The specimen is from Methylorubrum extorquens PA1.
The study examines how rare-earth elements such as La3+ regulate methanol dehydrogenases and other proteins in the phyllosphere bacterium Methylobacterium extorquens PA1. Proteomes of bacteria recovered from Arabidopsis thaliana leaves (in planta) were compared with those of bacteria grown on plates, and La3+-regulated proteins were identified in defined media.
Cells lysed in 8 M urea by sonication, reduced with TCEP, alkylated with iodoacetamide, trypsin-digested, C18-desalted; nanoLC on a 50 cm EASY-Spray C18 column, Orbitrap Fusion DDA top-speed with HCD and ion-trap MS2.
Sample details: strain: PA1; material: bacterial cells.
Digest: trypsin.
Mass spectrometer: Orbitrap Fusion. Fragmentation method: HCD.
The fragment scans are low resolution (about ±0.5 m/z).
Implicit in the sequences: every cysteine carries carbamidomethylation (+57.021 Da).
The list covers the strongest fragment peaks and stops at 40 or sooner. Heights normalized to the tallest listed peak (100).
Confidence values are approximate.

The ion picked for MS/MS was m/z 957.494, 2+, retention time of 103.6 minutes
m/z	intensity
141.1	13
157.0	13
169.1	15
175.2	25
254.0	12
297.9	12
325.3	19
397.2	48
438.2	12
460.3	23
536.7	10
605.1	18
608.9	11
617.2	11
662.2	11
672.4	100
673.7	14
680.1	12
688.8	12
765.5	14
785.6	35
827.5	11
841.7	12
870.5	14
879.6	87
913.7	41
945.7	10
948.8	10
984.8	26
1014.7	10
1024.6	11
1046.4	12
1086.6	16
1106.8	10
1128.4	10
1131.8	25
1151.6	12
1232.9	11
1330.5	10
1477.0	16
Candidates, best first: {"GVPALDETFAQLPDWVR": 0.99}
Mods: none
Molecular formula: C88H132N22O26
Theoretical neutral mass: 1912.9683 Da
Intensity explained: 61%
Cleavages seen: 12 of 16
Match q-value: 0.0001
Protein: Conserved protein (Orf9) involved in biosynthesis of tetrahydromethanopterin (TK0001_4138, A0A2N9AU38)
Location: 41-57
Organism: Methylorubrum extorquens
Ion assignments:
- b2, 157.0
- y1, 175.2
- b3, 254.0
- b4, 325.3
- b5, 438.2
- y3, 460.3
- y10^2, 617.2
- y5, 672.4
- b8-H2O, 765.5
- y6, 785.6
- y15^2, 879.6
- y7, 913.7
- precursor-H2O^2, 948.8
- y8, 984.8
- y9, 1131.8
- y10, 1232.9
- y12, 1477.0